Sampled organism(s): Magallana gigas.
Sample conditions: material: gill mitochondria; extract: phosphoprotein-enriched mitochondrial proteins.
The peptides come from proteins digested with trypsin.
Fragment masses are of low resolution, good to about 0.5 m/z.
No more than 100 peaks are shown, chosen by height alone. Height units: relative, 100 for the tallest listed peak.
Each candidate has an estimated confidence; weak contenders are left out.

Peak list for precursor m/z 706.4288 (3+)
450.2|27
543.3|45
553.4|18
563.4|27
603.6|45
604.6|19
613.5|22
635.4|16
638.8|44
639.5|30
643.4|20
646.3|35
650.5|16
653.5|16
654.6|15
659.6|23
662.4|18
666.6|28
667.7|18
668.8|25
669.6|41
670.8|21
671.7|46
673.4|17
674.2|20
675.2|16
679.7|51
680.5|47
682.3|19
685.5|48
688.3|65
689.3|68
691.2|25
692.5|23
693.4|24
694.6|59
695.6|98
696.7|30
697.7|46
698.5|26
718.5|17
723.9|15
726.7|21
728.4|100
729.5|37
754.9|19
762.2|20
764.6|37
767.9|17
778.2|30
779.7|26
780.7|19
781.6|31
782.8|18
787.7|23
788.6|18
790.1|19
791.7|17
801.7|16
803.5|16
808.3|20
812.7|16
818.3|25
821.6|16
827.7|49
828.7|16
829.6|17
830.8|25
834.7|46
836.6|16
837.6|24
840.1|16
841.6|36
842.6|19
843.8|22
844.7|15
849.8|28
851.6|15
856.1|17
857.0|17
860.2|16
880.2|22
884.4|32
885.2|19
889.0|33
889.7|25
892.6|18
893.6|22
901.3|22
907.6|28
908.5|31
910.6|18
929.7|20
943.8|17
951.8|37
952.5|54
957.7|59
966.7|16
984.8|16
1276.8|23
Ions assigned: y5 (543.3), y6 (671.7), y7 (728.4), y8 (841.6), y15 2+ (726.7), y18 2+ (889.0), b6 (553.4), b7 (666.6), b8 (779.7), b9 (907.6), b13 2+ (603.6), b14 (1276.8), b14 2+ (638.8), b15 2+ (695.6), b18 2+ (836.6), b20 2+ (957.7), b18-H2O 2+ (827.7), y7 M+1 (729.5), y8 M+1 (842.6)
Proposed peptides:
1) ALGVVLLIQGLGAAIGQPLEGK | 0.90
Chemical formula: C97H169N25O27
Precursor error: +1.2 ppm
Intensity explained: 28%
From protein: MFS domain-containing protein (CGI_10012292, K1Q1H7)
Residues: 427-448
Precursor neutral mass: 2116.265 Da